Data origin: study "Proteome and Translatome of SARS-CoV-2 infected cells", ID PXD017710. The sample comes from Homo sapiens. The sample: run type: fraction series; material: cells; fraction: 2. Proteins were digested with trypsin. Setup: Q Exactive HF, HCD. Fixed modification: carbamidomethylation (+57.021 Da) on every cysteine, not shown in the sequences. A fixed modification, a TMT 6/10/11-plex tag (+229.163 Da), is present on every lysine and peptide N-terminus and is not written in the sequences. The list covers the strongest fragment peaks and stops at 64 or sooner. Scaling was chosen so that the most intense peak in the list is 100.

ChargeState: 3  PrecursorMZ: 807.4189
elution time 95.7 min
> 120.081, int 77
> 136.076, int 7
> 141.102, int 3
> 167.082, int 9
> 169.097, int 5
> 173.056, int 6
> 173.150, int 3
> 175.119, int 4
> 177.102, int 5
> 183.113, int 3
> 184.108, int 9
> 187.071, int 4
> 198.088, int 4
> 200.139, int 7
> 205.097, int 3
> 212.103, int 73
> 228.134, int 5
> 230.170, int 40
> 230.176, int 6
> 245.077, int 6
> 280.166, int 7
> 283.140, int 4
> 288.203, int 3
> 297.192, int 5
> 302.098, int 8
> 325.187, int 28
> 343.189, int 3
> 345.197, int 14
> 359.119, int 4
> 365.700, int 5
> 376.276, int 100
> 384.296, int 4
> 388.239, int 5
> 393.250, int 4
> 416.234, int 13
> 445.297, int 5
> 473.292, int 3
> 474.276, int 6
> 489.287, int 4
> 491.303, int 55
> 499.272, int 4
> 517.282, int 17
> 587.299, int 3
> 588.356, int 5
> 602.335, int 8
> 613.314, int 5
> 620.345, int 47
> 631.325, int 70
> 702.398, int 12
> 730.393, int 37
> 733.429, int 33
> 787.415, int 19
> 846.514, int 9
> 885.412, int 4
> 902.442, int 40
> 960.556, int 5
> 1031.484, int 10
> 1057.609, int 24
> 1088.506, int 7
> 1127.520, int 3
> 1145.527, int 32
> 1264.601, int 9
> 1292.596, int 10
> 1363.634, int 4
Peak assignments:
- 376.276: y1
- 120.081: imm. F
- 212.103: int PN
- 631.325: b4
- 491.303: y2
- 620.345: y3
- 902.442: b7
- 230.170: intact tag
- 730.393: b5
- 733.429: y4
- 1145.527: b10
- 325.187: int PNI
- 1057.609: y7
- 787.415: b6
- 517.282: b3
- 345.197: b1
- 416.234: b2
- 702.398: a5
- 1292.596: b11
- 1031.484: b8
- 846.514: y5
- 1264.601: a11
- 184.108: int PN-CO
- 302.098: int GDE
- 602.335: y3-H2O
- 200.139: int NI-CO
- 1088.506: b9
- 245.077: int DE
- 173.056: int GD
- 474.276: y2-NH3
- 177.102: int GF-CO
- 388.239: a2
- 169.097: int AP
- 613.314: b4-H2O
- 228.134: int NI
- 960.556: y6
- 489.287: a3
- 885.412: b7-NH3
- 1363.634: b12
- 359.119: int GDEG
- 499.272: b3-H2O
- 187.071: int EG
- 283.140: int APN
- 473.292: y2-H2O
- 141.102: int AP-CO
- 1127.520: b10-H2O
- 205.097: int GF
Best candidate: DATNVGDEGGFAPNILEN(+0.98)K
Reliability: 99%
Could also be: nothing close
Calculated monoisotopic mass: 2419.2273 Da | Cleavages seen: 18 of 18 | Observed mass: 2419.235 Da | Residues the ladder does not order: none